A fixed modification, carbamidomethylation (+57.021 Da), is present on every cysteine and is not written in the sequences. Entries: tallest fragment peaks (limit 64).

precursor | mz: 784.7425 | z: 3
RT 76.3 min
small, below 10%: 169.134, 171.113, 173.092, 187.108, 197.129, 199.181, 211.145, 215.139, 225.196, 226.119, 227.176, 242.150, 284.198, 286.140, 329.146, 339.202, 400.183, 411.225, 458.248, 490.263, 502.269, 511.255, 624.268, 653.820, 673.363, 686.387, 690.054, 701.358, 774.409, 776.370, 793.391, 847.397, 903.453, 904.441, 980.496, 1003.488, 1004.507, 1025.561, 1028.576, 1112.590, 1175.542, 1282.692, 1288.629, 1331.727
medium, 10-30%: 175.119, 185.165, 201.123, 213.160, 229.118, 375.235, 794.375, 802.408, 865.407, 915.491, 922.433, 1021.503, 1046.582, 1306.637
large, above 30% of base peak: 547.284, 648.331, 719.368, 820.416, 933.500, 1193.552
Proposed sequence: VETFM[Oxidation]GLAGVGDLILTATGDLSR (prob. 99%)
Modified residues: oxidation on M5 | Molecular formula: C102H170N26O35S | Monoisotopic mass: 2351.2043 Da | Mass error: +0.6 ppm | Intensity explained: 82% | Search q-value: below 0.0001 | Order not shown by the fragments: V1-E2, T3-M5, G6-L7, G11-D12, L21-S22
Annotated peaks: GL internal = 171.113 | TA internal = 173.092 | y1 = 175.119 | LT-H2O internal = 197.129 | LI-CO internal = 199.181 | a2 = 201.123 | LT internal = 215.139 | LI internal = 227.176 | b2 = 229.118 | GLA internal = 242.150 | GDL internal = 286.140 | GVGD internal = 329.146 | y3 = 375.235 | y9-H2O 2+ = 458.248 | y4 = 490.263 | y5 = 547.284 | b5 = 624.268 | y6 = 648.331 | y7-H2O = 701.358 | y7 = 719.368 | b7-H2O = 776.370 | b7 = 794.375 | y8-H2O = 802.408 | y8 = 820.416 | b8-H2O = 847.397 | b8 = 865.407 | y9-H2O = 915.491 | b9 = 922.433 | y9 = 933.500 | b10-H2O = 1003.488 | b10 = 1021.503 | y10-H2O = 1028.576 | y10 = 1046.582 | b12-H2O = 1175.542 | b12 = 1193.552 | b13-H2O = 1288.629 | b13 = 1306.637 | y13 = 1331.727

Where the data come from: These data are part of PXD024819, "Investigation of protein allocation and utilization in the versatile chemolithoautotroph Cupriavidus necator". The material is from Cupriavidus necator H16. The sample: strain: H16 (DSM 428); genome: GCA_000009285.2; material: whole cells; setting: chemostat steady state; medium: minimal medium, ammonium limitation (fructose carbon source); dilution rate: 0.25 per hour. Digestion: trypsin. For these measurements the instrument was Q Exactive HF and fragmentation was done by HCD.